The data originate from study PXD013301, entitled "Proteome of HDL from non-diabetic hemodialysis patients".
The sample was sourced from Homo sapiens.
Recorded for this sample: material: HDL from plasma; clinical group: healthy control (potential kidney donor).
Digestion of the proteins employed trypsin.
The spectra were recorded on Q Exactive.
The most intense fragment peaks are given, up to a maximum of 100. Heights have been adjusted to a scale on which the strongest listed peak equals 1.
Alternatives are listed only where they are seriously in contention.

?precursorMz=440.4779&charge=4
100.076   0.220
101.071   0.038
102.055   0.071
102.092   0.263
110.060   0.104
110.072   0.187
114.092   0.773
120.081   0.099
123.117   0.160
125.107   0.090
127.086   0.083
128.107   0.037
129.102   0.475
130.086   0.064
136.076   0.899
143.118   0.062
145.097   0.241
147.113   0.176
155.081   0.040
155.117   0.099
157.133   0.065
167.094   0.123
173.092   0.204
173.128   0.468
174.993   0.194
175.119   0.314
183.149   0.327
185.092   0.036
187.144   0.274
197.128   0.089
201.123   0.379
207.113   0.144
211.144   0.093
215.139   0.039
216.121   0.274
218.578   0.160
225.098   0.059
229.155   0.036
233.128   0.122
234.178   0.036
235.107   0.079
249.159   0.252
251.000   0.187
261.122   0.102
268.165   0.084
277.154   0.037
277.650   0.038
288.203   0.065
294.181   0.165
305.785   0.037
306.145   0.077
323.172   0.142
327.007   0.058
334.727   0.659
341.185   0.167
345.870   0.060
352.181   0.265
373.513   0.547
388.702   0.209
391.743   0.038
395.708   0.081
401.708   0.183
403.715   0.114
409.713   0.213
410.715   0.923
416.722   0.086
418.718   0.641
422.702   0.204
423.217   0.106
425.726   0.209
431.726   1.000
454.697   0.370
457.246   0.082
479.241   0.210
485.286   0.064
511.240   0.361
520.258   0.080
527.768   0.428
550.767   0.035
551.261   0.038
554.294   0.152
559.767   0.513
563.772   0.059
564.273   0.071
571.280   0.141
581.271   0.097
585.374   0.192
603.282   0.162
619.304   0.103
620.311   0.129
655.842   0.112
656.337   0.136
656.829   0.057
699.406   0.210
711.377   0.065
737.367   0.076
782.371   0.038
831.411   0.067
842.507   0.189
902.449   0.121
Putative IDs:
- ATLYALSHAVNNYH(cam)K - 0.35
Neutral mass: 1757.882 Da
Peak labels: Imm-H at 110.072; y1-H2O at 129.102; y1-NH3 at 130.086; Imm-Y at 136.076; a2 at 145.097; y1 at 147.113; b2-H2O at 155.081; b2 at 173.092; b3-H2O at 268.165; y8^2+ at 520.258; y9^2+ at 563.772; y9^2+ isotope at 564.273; y10^2+ at 620.311; y11^2+ at 655.842; y11^2+ isotope at 656.337; y12^2+ at 737.367; y6 at 831.411; y7 at 902.449